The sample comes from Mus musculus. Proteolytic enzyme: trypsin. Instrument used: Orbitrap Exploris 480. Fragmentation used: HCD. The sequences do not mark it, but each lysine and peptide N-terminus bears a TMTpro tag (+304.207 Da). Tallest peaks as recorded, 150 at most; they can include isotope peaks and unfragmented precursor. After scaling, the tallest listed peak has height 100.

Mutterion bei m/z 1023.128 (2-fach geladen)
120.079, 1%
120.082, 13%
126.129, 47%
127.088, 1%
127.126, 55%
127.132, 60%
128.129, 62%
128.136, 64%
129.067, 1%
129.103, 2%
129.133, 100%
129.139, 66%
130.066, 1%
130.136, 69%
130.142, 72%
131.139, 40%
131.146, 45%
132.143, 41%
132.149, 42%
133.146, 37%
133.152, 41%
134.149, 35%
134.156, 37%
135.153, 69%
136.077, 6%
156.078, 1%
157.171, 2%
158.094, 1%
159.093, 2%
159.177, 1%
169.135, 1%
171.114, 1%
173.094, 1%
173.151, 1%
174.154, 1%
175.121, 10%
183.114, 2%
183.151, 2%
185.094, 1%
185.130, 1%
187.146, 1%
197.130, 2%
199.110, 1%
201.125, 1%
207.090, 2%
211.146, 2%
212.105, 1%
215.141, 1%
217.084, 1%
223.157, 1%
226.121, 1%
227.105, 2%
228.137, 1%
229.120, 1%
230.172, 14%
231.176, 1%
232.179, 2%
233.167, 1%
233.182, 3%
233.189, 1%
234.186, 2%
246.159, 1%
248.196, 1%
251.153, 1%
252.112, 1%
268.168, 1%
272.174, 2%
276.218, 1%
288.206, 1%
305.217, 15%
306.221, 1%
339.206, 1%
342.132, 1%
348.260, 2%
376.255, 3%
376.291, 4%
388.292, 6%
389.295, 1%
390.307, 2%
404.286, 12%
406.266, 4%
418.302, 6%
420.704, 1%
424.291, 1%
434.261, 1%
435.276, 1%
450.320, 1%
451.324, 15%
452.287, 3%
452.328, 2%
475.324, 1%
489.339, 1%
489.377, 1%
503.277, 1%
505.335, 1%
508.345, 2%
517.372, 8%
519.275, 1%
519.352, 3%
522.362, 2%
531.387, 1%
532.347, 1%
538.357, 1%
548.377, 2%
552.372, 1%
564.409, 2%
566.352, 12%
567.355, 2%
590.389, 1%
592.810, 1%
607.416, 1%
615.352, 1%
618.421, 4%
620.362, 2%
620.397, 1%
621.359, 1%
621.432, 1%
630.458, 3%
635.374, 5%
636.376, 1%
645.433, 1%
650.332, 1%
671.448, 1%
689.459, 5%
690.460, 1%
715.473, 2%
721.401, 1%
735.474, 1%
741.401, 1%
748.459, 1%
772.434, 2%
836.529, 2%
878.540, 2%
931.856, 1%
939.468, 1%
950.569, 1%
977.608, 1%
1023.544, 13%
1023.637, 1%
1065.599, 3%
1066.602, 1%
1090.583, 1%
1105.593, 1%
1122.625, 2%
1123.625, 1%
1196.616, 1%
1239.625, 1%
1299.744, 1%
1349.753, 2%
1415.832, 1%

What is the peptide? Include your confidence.
TLPVYVSFVQVGK, 0.98

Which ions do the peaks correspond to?
451.32 (y1); 508.35 (y2); 607.42 (y3); 735.47 (y4); 406.27 (b1); 519.35 (b2); 715.47 (b4); 878.54 (b5); 977.61 (b6); 590.39 (y3-NH3); 120.08 (F immonium); 136.08 (Y immonium); 305.22 (cleaved tag); 126.13 (reporter); 127.13 (reporter); 127.13 (reporter); 128.13 (reporter); 128.14 (reporter); 129.13 (reporter); 129.14 (reporter); 130.14 (reporter); 130.14 (reporter); 131.14 (reporter); 131.15 (reporter); 132.14 (reporter); 132.15 (reporter); 133.15 (reporter); 133.15 (reporter); 134.15 (reporter); 134.16 (reporter); 135.15 (reporter); 306.22 (cleaved tag M+1); 452.33 (y1 M+1)

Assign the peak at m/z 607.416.
mz=607.416; ion=y3; description=the last 3 residues (VGK), charge 1+

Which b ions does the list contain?
b1, b2, b4, b5 and b6.